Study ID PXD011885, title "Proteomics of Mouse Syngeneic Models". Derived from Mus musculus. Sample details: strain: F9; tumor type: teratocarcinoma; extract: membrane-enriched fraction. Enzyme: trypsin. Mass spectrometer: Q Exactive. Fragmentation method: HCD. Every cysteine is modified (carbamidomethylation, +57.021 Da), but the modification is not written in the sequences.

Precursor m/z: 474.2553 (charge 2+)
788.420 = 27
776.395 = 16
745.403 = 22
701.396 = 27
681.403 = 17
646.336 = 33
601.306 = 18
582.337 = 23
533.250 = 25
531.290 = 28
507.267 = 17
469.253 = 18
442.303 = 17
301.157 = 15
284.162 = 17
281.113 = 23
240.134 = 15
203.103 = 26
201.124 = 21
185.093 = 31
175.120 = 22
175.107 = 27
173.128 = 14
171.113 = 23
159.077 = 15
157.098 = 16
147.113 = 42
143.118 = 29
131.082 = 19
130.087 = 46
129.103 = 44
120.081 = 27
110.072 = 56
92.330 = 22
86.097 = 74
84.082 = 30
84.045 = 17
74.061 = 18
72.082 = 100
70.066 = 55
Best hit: TTVINM[+15.9949]PR 99%
Mods: oxidation on M6; Formula: C39H70N12O13S; Calculated monoisotopic mass: 946.4906 Da; Mass error: +5.7 ppm; Share of listed intensity explained: 45%; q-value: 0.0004; Precursor neutral mass: 946.496 Da; Order taken from the database: N5-P7
Annotation: 70.07 -> imm(P) | 72.08 -> imm(V) | 74.06 -> a1 | 86.10 -> imm(L/I) | 175.11 -> a2 | 175.12 -> y1 | 185.09 -> b2-H2O | 203.10 -> b2 | 284.16 -> b3-H2O | 469.25 -> y4-CH4SO | 533.25 -> y4 | 582.34 -> y5-CH4SO | 646.34 -> y5 | 681.40 -> y6-CH4SO | 745.40 -> y6